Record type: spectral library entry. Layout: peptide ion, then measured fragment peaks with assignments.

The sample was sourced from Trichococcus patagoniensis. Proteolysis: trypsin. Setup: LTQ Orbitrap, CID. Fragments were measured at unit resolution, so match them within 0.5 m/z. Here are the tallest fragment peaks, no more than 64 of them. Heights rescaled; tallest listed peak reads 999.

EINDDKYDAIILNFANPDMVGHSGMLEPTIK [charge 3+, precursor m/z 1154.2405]
458.08	219	y4
700.40	377	y6 or y13(2+)
806.64	681	y15(2+)
824.31	170	?
863.60	334	y16(2+)
959.42	182	?
972.40	181	y18(2+)
973.05	144	?
975.12	409	y9
993.40	301	b8
997.55	194	?
1023.02	167	?
1029.55	163	y19(2+)
1030.26	188	?
1041.04	140	?
1045.87	212	?
1062.71	142	?
1073.68	275	y29(3+)
1085.86	425	y20(2+)
1111.31	202	y30(3+)
1112.34	193	?
1113.81	139	?
1121.36	162	?
1142.48	999	y21(2+)
1143.35	342	?
1169.37	716	y11
1170.57	345	y11+i
1177.24	410	b10
1178.40	280	b10+i
1199.19	414	y22(2+)
1234.80	415	y23(2+)
1243.42	187	b22(2+)
1268.60	273	y12
1272.13	193	?
1272.86	187	?
1290.40	191	b11
1291.48	202	?
1292.32	314	y24(2+)
1292.99	281	?
1365.14	203	?
1372.41	135	b25-NH3(2+) or b25-H2O(2+)
1373.64	439	y25(2+)
1374.41	245	?
1399.39	188	y13
1430.04	212	?
1437.86	570	y26(2+) or b26(2+)
1438.63	153	?
1465.93	161	?
1492.92	216	b27-H2O(2+)
1493.77	558	?
1495.88	188	?
1501.82	173	b27(2+)
1502.70	901	?
1504.16	154	?
1517.52	168	b13
1592.78	234	?
1611.56	739	y15
1612.38	295	y15+i
1613.06	159	?
1613.69	250	?
1725.64	376	y16
1726.68	153	y16+i
1849.76	428	b16
1850.81	196	b16+i
Posterior probability: 99%